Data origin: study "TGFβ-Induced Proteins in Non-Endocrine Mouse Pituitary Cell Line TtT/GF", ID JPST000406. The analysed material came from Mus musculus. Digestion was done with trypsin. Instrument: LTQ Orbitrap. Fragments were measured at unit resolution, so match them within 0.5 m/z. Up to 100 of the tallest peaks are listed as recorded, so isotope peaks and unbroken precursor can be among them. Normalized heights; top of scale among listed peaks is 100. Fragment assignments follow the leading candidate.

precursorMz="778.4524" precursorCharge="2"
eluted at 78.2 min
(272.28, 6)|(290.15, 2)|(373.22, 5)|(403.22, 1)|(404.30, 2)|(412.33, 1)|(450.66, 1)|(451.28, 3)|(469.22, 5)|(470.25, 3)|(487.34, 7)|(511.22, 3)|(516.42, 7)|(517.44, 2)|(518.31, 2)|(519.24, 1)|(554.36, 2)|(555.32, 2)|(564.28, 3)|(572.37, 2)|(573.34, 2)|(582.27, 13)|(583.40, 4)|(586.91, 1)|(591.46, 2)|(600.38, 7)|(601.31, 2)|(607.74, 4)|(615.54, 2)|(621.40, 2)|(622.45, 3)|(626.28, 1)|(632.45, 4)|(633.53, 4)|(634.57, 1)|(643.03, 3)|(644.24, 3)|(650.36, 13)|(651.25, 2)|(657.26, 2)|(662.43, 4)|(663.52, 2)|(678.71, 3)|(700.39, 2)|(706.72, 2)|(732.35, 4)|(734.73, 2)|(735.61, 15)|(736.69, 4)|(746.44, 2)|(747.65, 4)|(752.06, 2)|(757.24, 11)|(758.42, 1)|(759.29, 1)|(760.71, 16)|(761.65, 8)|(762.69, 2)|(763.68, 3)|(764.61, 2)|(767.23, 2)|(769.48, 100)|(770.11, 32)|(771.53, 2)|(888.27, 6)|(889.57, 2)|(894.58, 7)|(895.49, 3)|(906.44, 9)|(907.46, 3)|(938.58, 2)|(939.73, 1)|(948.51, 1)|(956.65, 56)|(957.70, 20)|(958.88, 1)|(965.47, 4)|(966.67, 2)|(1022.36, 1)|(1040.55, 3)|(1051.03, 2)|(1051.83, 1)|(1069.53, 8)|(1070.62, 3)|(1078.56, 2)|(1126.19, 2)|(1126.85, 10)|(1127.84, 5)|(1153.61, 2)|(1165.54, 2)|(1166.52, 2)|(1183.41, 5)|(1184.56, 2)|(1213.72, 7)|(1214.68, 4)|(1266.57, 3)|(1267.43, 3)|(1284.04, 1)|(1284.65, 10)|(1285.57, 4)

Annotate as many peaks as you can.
[(516.42, "y4"), (615.54, "y5"), (746.44, "y6"), (956.65, "y8"), (1069.53, "y9"), (1126.85, "y10"), (1213.72, "y11"), (1284.65, "y12"), (487.34, "b6"), (600.38, "b7"), (1040.55, "b11"), (1153.61, "b12"), (469.22, "b6-H2O"), (582.27, "b7-H2O"), (572.37, "a7"), (769.48, "precursor-H2O 2+"), (517.44, "y4 isotope"), (583.40, "b7-H2O isotope"), (601.31, "b7 isotope"), (957.70, "y8 isotope"), (1070.62, "y9 isotope"), (1127.84, "y10 isotope"), (1214.68, "y11 isotope"), (1285.57, "y12 isotope")]

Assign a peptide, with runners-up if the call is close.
{"EAAASGLPLMVIIHK[+6.0201]": 0.99}

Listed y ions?
y4, y5, y6, y8, y9, y10, y11 and y12.